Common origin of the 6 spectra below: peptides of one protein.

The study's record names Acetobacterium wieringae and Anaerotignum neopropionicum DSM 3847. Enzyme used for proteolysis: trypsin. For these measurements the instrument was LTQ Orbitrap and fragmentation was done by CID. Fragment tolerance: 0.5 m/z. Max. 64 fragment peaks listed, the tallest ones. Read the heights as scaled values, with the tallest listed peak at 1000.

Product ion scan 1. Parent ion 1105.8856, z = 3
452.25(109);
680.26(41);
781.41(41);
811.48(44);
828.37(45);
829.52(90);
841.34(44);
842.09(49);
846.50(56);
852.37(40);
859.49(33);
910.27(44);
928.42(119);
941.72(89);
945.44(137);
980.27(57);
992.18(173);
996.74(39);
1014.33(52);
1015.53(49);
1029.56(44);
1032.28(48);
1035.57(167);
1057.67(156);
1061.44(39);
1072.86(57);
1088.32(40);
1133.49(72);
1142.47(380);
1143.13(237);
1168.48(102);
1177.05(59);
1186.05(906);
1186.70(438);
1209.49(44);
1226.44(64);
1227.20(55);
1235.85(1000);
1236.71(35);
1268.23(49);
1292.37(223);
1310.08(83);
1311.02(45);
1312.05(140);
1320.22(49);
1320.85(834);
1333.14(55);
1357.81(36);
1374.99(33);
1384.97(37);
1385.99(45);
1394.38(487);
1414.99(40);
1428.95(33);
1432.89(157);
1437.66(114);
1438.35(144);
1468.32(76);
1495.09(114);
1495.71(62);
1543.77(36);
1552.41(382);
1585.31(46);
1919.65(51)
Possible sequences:
1. VLNDSFGLVSGLMTTVHAYTNDQATLDAPHK: near certain
Peak annotations:
452.25,y4
680.26,y6
781.41,y7
828.37,b8-H2O
829.52,b8-NH3
841.34,y15²⁺
846.50,b8
852.37,y8
928.42,b9-NH3
941.72,y17²⁺
945.44,b9
992.18,y18²⁺
1035.57,y29³⁺
1057.67,y19²⁺
1142.47,y21²⁺
1168.48,b22²⁺
1177.05,y22-H2O²⁺
1186.05,y22²⁺
1209.49,y11
1235.85,y23²⁺
1268.23,b24²⁺
1292.37,y24²⁺
1310.08,b25-NH3²⁺ or b25-H2O²⁺
1312.05,y25-H2O²⁺ or y25-NH3²⁺
1320.85,y25²⁺
1394.38,y26²⁺
1432.89,b27²⁺
1437.66,y27²⁺
1468.32,b28²⁺
1495.09,y28²⁺
1552.41,y29²⁺
1585.31,b30²⁺

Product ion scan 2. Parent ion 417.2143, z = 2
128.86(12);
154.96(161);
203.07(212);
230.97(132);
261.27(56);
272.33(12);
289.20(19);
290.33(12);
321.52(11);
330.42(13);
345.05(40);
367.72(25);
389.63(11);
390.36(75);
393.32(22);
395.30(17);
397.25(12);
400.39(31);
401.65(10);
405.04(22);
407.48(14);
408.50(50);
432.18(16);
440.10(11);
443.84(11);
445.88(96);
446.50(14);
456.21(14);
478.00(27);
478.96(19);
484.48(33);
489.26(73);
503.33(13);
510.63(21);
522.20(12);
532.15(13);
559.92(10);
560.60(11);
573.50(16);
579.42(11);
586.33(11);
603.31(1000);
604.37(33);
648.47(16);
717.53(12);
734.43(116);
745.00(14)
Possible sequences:
1. VMNVEGGK: near certain
Peak annotations:
203.07,a2
230.97,b2
261.27,y3
345.05,b3
367.72,y7²⁺
390.36,y4
489.26,y5
603.31,y6
604.37,y6 M+1
734.43,y7

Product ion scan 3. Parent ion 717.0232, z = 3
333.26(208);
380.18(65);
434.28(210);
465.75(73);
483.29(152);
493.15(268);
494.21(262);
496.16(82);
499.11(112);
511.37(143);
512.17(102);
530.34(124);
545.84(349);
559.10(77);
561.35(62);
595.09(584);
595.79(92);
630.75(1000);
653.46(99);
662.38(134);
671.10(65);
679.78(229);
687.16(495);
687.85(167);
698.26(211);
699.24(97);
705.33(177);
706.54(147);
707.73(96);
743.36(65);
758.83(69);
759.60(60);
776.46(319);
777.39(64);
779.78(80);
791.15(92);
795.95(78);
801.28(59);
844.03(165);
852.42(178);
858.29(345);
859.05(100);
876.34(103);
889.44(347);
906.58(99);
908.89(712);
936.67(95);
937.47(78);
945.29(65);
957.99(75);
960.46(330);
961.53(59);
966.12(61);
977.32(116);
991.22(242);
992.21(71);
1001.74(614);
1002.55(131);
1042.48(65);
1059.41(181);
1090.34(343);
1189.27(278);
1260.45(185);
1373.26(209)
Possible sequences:
1. LM(ox)ADNPAFDVVAINDLTDAK: near certain
Peak annotations:
333.26,y3
434.28,y4
530.34,y10²⁺
545.84,b10²⁺
561.35,b5
595.09,b11²⁺
630.75,b12²⁺
662.38,y6
687.16,b13²⁺
776.46,y7
777.39,y7 M+1
852.42,y16²⁺
858.29,b16²⁺
876.34,b8
889.44,y8
908.89,b17²⁺
945.29,y18²⁺
960.46,y9
961.53,y9 M+1
991.22,b9
992.21,b9 M+1
1001.74,b19²⁺
1042.48,y10-NH3
1059.41,y10
1090.34,b10
1189.27,b11
1260.45,b12

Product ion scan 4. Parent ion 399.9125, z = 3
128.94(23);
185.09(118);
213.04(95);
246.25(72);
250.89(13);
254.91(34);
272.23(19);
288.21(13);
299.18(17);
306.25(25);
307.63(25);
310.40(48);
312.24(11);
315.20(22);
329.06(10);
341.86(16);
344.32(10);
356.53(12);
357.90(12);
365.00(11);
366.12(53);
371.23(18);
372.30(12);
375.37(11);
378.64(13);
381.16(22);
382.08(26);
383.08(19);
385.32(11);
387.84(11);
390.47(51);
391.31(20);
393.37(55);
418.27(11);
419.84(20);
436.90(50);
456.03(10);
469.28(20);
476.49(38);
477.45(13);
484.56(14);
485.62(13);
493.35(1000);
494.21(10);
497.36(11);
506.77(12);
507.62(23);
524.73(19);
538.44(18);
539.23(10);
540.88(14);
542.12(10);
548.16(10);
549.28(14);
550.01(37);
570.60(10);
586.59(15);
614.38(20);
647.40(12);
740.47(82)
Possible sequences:
1. VIISAPAKGDVK: near certain
Peak annotations:
185.09,a2
213.04,b2
246.25,y2
393.37,y8²⁺
436.90,y9²⁺
493.35,y10²⁺
550.01,y11²⁺

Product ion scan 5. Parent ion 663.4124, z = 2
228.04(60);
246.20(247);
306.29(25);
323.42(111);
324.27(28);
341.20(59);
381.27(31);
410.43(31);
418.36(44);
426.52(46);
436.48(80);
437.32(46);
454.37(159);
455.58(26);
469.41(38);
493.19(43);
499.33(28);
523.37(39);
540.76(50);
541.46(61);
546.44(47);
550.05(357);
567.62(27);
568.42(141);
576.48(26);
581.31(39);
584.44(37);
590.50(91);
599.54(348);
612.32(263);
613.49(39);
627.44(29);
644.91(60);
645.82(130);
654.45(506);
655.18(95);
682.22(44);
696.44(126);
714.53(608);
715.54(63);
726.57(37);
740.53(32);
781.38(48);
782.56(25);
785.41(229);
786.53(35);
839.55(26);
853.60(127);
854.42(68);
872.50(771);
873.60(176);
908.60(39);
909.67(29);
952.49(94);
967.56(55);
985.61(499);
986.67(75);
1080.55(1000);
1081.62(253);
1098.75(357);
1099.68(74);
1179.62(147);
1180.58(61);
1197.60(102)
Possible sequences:
1. KVIISAPAKGDVK: near certain
Peak annotations:
246.20,y2
323.42,b3-H2O
341.20,b3
418.36,y4
436.48,b4-H2O
454.37,b4
523.37,b5-H2O
541.46,b5
546.44,y5
550.05,y11²⁺
584.44,a6
590.50,b12²⁺ or y12-H2O²⁺
599.54,y12²⁺
612.32,b6
613.49,b6 M+1
654.45,precursor-H2O²⁺
696.44,y7-H2O
714.53,y7
715.54,y7 M+1
785.41,y8
786.53,y8 M+1
872.50,y9
873.60,y9 M+1
908.60,b9
909.67,b9 M+1
967.56,y10-H2O
985.61,y10
986.67,y10 M+1
1080.55,b11
1081.62,b11 M+1
1098.75,y11
1099.68,y11 M+1
1179.62,b12
1180.58,b12 M+1
1197.60,y12

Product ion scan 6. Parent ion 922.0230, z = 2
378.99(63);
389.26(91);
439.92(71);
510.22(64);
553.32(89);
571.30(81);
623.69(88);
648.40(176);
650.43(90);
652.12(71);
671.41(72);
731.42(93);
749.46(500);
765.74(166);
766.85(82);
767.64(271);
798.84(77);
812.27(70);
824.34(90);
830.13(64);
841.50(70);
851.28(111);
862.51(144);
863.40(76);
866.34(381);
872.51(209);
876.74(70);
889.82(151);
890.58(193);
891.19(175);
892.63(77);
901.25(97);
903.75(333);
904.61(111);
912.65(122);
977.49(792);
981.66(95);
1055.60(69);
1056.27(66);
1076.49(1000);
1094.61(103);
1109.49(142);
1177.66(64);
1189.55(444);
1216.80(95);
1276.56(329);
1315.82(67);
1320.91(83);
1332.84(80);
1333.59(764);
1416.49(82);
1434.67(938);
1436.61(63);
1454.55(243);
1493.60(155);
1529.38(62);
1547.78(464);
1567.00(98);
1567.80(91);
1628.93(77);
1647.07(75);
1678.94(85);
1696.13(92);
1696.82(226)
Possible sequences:
1. VPVITGSLVDLTC(cam)VLEK: near certain
Peak annotations:
389.26,y3
510.22,b5
648.40,y5
731.42,y6-H2O
749.46,y6
767.64,b8
824.34,y15²⁺
862.51,y7
863.40,y7 M+1
866.34,b9
872.51,y16²⁺
977.49,y8
981.66,b10
1076.49,y9
1094.61,b11
1177.66,b12-H2O
1189.55,y10
1276.56,y11
1315.82,y12-H2O
1333.59,y12
1434.67,y13
1436.61,b14-H2O
1454.55,b14
1547.78,y14
1628.93,y15-H2O
1647.07,y15
1678.94,b16-H2O
1696.82,b16

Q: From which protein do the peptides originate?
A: Glyceraldehyde-3-phosphate dehydrogenase (gap, A0A5D0WNV3, Acetobacterium wieringae).

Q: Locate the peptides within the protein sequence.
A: LMADNPAFDVVAINDLTDAK (20-39), KVIISAPAKGDVK (117-129), VIISAPAKGDVK (118-129), VLNDSFGLVSGLMTTVHAYTNDQATLDAPHK (163-193), VPVITGSLVDLTCVLEK (234-250), VMNVEGGK (297-304).

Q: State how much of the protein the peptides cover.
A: Covered: 89 of 334 residues = 27%.